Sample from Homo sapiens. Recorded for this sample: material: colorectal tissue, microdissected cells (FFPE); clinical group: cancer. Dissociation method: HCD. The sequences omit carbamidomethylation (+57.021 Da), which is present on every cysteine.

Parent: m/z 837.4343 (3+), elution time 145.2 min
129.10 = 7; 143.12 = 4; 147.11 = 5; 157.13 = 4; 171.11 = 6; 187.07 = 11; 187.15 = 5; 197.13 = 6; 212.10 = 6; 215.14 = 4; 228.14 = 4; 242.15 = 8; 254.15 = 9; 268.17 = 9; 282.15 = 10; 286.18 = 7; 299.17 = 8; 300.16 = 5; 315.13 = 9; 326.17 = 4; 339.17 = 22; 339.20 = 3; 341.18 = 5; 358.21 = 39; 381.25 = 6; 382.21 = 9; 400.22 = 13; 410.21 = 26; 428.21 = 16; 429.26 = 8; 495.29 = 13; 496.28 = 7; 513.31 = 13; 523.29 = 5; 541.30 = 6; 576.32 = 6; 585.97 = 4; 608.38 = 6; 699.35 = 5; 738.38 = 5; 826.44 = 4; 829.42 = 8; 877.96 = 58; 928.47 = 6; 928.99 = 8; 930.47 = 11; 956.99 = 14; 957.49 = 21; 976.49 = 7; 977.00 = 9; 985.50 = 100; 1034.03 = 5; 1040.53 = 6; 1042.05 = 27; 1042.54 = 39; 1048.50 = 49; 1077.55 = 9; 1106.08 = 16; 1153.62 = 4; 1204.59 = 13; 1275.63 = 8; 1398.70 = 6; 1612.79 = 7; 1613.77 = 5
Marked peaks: 147.11 is y1 +K, 358.21 is y3 +PN, 576.32 is y5 +FA, 930.47 is y9, 829.42 is y16(2+), 877.96 is y17(2+) +P, 928.47 is y18(2+) +T, 956.99 is y19(2+) +G, 985.50 is y20(2+) +G, 1042.05 is y21(2+) +I, 1077.55 is y22(2+) +A, 1106.08 is y23(2+) +G, 187.07 is b2 +EG, 300.16 is b3 +I, 428.21 is b5 +GA, 541.30 is b6 +I, 129.10 is y1-H2O, 341.18 is y3-NH3, 976.49 is y20-H2O(2+), 1153.62 is y24-H2O(2+), 282.15 is b3-H2O, 339.17 is b4-H2O, 410.21 is b5-H2O, 523.29 is b6-H2O, 738.38 is b9-H2O, 400.22 is a5, 513.31 is a6, 143.12 is internal GI-CO, 171.11 is internal GI, 212.10 is internal PN, 228.14 is internal GIG, 242.15 is internal IGA, 299.17 is internal GIGA, 957.49 is y19(2+)+i, 1042.54 is y21(2+)+i
Peptide: EGIGAIGGTPPAFNRAAPGAEFAPNK
Chance of being right: 0.99
Alternative assignments: -
PTMs: none | Molecular formula: C112H172N32O34 | Intensity explained: 70% | Backbone bonds with an ion: 13 of 25 | Protein: Non-POU domain-containing octamer-binding protein (NONO, Q15233)